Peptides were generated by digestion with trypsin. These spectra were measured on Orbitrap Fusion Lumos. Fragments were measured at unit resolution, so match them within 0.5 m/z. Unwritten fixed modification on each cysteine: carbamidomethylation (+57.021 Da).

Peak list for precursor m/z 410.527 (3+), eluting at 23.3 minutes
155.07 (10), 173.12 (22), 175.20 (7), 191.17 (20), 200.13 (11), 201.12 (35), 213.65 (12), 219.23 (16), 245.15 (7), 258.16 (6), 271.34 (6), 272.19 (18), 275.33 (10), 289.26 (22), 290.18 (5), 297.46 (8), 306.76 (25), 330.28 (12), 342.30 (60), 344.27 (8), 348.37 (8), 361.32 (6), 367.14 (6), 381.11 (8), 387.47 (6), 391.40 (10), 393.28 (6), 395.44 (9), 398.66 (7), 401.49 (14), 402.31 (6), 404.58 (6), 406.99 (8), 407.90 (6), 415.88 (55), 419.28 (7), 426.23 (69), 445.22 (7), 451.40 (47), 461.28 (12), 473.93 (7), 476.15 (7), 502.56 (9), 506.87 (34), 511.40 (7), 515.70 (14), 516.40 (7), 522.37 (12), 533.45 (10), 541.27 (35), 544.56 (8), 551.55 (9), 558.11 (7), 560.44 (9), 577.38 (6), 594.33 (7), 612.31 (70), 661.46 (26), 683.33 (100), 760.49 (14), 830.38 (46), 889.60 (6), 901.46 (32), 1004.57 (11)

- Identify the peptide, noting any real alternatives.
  {"GAAEAFAADHGGR": 0.99}

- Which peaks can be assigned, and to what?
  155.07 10 ?
173.12 22 ?
175.20 7 y1
191.17 20 ?
200.13 11 b3
201.12 35 ?
213.65 12 y4 2+
219.23 16 ?
245.15 7 ?
258.16 6 ?
271.34 6 ?
272.19 18 y3-NH3
275.33 10 ?
289.26 22 y3
290.18 5 ?
297.46 8 ?
306.76 25 y6 2+
330.28 12 ?
342.30 60 y7 2+
344.27 8 y10 3+
348.37 8 ?
361.32 6 ?
367.14 6 ?
381.11 8 ?
387.47 6 ?
391.40 10 ?
393.28 6 ?
395.44 9 ?
398.66 7 ?
401.49 14 ?
402.31 6 ?
404.58 6 parent-H2O 3+
406.99 8 ?
407.90 6 ?
415.88 55 y8 2+
419.28 7 ?
426.23 69 y4
445.22 7 ?
451.40 47 y9 2+
461.28 12 ?
473.93 7 ?
476.15 7 ?
502.56 9 ?
506.87 34 y10-H2O 2+
511.40 7 ?
515.70 14 y10 2+
516.40 7 ?
522.37 12 ?
533.45 10 ?
541.27 35 y5
544.56 8 ?
551.55 9 y11 2+
558.11 7 ?
560.44 9 ?
577.38 6 ?
594.33 7 y6-H2O
612.31 70 y6
661.46 26 ?
683.33 100 y7
760.49 14 ?
830.38 46 y8
889.60 6 ?
901.46 32 y9
1004.57 11 ?

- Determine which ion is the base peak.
  m/z 683.33 is y7: the last 7 residues (AADHGGR), charge 1+.

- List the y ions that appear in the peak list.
  y1, y3, y4, y5, y6, y7, y8, y9, y10 and y11.